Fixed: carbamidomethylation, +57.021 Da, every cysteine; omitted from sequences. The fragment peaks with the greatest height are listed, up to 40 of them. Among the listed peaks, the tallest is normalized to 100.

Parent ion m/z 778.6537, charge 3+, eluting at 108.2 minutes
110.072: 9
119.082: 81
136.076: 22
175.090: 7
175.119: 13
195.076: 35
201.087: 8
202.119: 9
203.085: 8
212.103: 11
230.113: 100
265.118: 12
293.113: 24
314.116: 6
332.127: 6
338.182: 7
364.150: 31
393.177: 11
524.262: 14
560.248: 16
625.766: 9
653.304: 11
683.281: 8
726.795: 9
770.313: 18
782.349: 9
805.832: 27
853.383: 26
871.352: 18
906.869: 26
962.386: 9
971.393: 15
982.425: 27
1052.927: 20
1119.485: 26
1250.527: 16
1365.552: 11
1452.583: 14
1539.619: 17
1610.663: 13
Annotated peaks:
| m/z | ion |
|---|---|
| 175.12 | y1 +R |
| 338.18 | y2 +Y |
| 524.26 | y3 +W |
| 653.30 | y4 +E |
| 782.35 | y5 +E |
| 853.38 | y6 +A |
| 982.43 | y7 +E |
| 1119.49 | y8 +H |
| 560.25 | y8^2+ |
| 1250.53 | y9 +M |
| 625.77 | y9^2+ |
| 1365.55 | y10 +N[+0.9840] |
| 683.28 | y10^2+ |
| 1452.58 | y11 +S |
| 726.80 | y11^2+ |
| 1539.62 | y12 +S |
| 770.31 | y12^2+ |
| 1610.66 | y13 +A |
| 805.83 | y13^2+ |
| 871.35 | y14^2+ +M |
| 906.87 | y15^2+ +A |
| 971.39 | y16^2+ +E |
| 1052.93 | y17^2+ +Y |
| 230.11 | b2 +TQ |
| 393.18 | b3 +Y |
| 962.39 | y16-H2O^2+ |
| 212.10 | b2-H2O |
| 202.12 | a2 |
| 175.09 | internal AM-CO |
| 201.09 | internal EA |
| 203.09 | internal AM |
| 265.12 | internal YE-CO |
| 293.11 | internal YE |
| 314.12 | internal EAM-H2O |
| 332.13 | internal EAM |
| 364.15 | internal YEA |
| 110.07 | immonium H |
| 136.08 | immonium Y |
Interpretation: TQYEAMASSN[+0.9840]MHEAEEWYR
Confidence in the match: 0.99
Not ruled out: n/a
Bond coverage: 17 of 18
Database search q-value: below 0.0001
Organism: Homo sapiens

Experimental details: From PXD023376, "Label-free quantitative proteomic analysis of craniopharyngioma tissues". The sample derives from Homo sapiens. Frozen tumor tissue digested with trypsin; label-free nanoLC-MS/MS on Ultimate 3000 RSLC with EASY-Spray C18 50 cm column coupled to Q Exactive Plus, data-dependent top-15 HCD acquisition. Sample details: material: tumor tissue; clinical group: adamantinomatous craniopharyngioma. Proteins were cut into peptides with trypsin. Fragmentation: HCD; instrument: Q Exactive Plus.